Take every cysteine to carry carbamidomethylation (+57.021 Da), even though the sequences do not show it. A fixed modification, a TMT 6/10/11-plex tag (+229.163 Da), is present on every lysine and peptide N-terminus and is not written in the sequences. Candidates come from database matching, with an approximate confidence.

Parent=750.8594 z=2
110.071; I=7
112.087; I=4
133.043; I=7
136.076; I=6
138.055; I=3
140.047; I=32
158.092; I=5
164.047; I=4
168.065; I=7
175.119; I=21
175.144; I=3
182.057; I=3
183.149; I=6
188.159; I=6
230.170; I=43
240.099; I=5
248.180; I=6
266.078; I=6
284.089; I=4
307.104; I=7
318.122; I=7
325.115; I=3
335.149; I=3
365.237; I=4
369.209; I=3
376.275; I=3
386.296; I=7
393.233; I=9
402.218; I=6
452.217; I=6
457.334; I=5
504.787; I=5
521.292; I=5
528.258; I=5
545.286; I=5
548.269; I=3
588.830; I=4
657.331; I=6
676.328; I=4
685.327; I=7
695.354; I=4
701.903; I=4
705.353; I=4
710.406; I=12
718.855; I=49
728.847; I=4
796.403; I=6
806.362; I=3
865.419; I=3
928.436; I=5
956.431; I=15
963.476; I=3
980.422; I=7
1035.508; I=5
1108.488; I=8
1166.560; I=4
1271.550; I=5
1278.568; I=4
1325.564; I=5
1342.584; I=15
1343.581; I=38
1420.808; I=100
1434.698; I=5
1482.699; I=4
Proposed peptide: YQSSTCPICR
Conf.: 0.99
Modifications: only the fixed ones | Calculated mass: 1499.7064 Da | Error: -1.4 ppm | Intensity explained: 30% | Backbone bonds with an ion: 7 of 9 | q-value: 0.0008 | Precursor neutral mass: 1499.704 Da
Peaks accounted for: R-NH3 immonium 112.087, C(cam) immonium 133.043, Y immonium 136.076, y_1-NH3 158.092, y_1 175.119, cleaved tag 230.170, y_2-NH3 318.122, y_2 335.149, a_1 365.237, b_1 393.233, b_2 521.292, y_4-NH3 528.258, y_4 545.286, b_4 695.354, b_5 796.403, y_6 806.362, a_6 928.436, b_6 956.431, y_8 980.422, y_9 1108.488, b_8 1166.560

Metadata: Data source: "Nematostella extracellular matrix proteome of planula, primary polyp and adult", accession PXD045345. Sample from Nematostella vectensis. Experimental condition: material: decellularized mesoglea (extracellular matrix). The enzyme used for digestion was trypsin. Analysis was carried out on Q Exactive.